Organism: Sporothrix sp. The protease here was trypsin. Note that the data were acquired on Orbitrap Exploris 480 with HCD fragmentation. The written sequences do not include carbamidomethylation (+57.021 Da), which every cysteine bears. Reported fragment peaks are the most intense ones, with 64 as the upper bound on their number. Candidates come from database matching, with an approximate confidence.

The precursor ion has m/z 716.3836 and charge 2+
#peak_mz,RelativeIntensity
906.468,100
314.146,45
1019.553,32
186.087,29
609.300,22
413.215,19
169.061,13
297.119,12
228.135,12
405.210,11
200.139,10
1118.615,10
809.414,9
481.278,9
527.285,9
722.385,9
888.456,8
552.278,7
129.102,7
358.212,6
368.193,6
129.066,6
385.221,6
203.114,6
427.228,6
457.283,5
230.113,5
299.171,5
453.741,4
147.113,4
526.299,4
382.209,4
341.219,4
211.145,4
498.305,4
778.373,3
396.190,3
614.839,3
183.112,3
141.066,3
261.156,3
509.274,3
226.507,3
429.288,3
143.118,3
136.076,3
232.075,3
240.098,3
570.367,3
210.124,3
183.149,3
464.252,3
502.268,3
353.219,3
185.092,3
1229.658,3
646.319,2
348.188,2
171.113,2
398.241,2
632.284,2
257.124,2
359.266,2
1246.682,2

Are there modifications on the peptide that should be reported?
No, nothing to report.

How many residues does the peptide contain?
It contains 14 residues.

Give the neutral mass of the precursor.
1430.753 Da, i.e. (m/z − 1.00728) × 2.

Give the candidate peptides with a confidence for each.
{"GQQVLPSIGFGSNK": "99%"}

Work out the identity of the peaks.
y1 147.11
y2 261.16
y3 348.19
y4 405.21
y5 552.28
y6 609.30
y7 722.39
y8 809.41
y9 906.47
y9++ 453.74
y10 1019.55
y11 1118.62
y12 1246.68
b2 186.09
b3 314.15
b4 413.22
b5 526.30
y1-H2O 129.10
y9-H2O 888.46
y12-NH3 1229.66
y12-H2O++ 614.84
b2-NH3 169.06
b3-NH3 297.12
b4-NH3 396.19
b5-NH3 509.27
a4 385.22
a5 498.31
IG-CO internal 143.12
IG internal 171.11
LP-CO internal 183.15
PS internal 185.09
QV-CO internal 200.14
LP internal 211.15
QV internal 228.14
QQ internal 257.12
QVL internal 341.22
PSIGF internal 502.27

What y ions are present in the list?
y1, y2, y3, y4, y5, y6, y7, y8, y9, y10, y11 and y12.

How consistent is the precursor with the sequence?
A theoretical m/z of 716.3832 puts the error at +0.6 ppm.

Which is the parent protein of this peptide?
60S ribosomal protein L32 (RPL32, A0ABP0B1L0, Sporothrix eucalyptigena), residues 49 to 62; number of other genes with the same peptide: 1.